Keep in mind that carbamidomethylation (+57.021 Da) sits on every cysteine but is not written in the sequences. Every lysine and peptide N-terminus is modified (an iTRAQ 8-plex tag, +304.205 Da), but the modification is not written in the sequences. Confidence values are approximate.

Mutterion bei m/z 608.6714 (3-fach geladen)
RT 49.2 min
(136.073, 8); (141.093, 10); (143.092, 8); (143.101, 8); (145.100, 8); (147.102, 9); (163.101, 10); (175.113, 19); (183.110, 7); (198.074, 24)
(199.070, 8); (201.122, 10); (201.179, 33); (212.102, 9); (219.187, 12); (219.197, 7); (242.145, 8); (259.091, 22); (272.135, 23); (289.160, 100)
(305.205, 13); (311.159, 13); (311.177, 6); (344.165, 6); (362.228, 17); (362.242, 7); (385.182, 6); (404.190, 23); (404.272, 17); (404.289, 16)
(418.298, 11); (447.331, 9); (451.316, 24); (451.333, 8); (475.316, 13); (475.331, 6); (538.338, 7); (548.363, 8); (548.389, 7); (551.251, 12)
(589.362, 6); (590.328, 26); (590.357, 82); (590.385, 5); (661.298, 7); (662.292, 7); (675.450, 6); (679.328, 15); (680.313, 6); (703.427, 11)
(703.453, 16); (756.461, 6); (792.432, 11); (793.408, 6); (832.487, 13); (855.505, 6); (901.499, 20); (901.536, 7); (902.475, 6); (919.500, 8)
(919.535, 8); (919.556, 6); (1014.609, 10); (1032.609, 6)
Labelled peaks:
y2 +NR	289.160
y3 +N(deam)	404.190
y4 +F	551.251
y5 +Q	679.328
b1 +G	362.228
b2 +L	475.316
b3 +D	590.357
b4 +L	703.427
b5 +E	832.487
b6 +S	919.500
y2-17	272.135
y5-17	662.292
b6-18	901.499
a2	447.331
int SL-18	183.110
int SL	201.122
Leading candidate: GLDLESLIQFN(deam)NR
Probability: 0.99
Chemical formula: C73[13C]7H130N21[15N]O26; Calculated monoisotopic mass: 1822.9732 Da; Precursor mass error: +10.5 ppm; Matched intensity: 42%; Neutral mass: 1822.992 Da; Order not shown by the fragments: N12-R13

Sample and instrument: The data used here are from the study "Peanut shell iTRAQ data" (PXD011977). Sample: Arachis hypogaea. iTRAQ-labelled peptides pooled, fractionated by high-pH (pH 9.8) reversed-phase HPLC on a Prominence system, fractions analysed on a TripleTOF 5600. Conditions of this sample: run type: fraction series; material: shell; extract: high-pH reversed-phase peptide fraction; itraq channels: mixed treatment conditions. Protein digestion was performed with trypsin. The measurements were made on TripleTOF 5600.